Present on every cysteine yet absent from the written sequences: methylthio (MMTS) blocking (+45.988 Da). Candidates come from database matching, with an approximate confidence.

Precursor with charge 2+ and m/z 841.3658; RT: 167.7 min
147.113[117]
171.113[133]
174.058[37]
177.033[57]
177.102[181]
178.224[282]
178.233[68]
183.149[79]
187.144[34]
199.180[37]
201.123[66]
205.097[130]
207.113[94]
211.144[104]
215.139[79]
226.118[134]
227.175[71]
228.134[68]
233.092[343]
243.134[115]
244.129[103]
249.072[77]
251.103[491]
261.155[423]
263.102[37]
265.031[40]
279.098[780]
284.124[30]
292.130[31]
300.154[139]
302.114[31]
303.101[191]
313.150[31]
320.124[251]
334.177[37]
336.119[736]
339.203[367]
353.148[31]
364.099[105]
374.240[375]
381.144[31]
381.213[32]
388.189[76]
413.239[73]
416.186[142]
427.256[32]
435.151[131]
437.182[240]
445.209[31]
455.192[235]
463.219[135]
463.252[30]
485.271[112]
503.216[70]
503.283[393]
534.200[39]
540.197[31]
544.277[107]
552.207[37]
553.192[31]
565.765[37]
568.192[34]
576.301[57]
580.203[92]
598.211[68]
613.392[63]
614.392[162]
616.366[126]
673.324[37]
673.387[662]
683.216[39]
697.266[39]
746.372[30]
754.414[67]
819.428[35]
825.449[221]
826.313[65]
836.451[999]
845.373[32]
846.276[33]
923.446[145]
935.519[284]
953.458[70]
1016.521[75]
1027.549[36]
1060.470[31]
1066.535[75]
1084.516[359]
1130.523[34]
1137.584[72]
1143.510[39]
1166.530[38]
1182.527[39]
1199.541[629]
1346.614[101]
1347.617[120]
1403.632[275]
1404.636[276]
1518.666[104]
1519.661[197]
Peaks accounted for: y1 +K (147.113), y2 +N (261.155), y3 +L (374.240), y4 +E (503.283), y5 +L (616.366), y6 +G (673.387), y7 +Y (836.451), y8 +V (935.519), y9 +C (1084.516), y10 +D (1199.541), y11 +F (1346.614), y12 +G (1403.632), y13 +D (1518.666), b2 +YD (279.098), b3 +G (336.119), b5 +FD (598.211), b7 +CV (846.276), y2-NH3 (244.129), y4-H2O (485.271), y7-NH3 (819.428), y10-NH3 (1182.527), b5-H2O (580.203), a2 (251.103), GL internal (171.113), GF-CO internal (177.102), GF internal (205.097), LE-CO internal (215.139), LN internal (228.134), LE internal (243.134), CV internal (249.072), FD internal (263.102), DC internal (265.031), GLE internal (300.154), DGF internal (320.124), YGL internal (334.177), DCV internal (364.099), GLEL internal (413.239), DGFD internal (435.151), YGLE internal (463.219), y11 M+1 (1347.617), y12 M+1 (1404.636)
Shortlist:
* YDGFDCVYGLELNK, probability 99%
Chemical formula: C75H108N16O24S2
Monoisotopic mass: 1680.7164 Da
Explained intensity: 66%
Bonds covered: 13 of 13
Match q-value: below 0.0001
Measured neutral mass: 1680.717 Da

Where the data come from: Source organism: Mus musculus. The sample: strain: TSGFP trophoblast stem cell line; material: trophoblast stem cells; genotype: Tbl1x-3xFlag overexpression; treatment: PD0325901; dose: 3 µM; extract: anti-FLAG co-immunoprecipitation of nuclear extract, on-bead digest; method: Orbitrap Fusion Lumos. The digesting enzyme was trypsin. Fragmentation = HCD.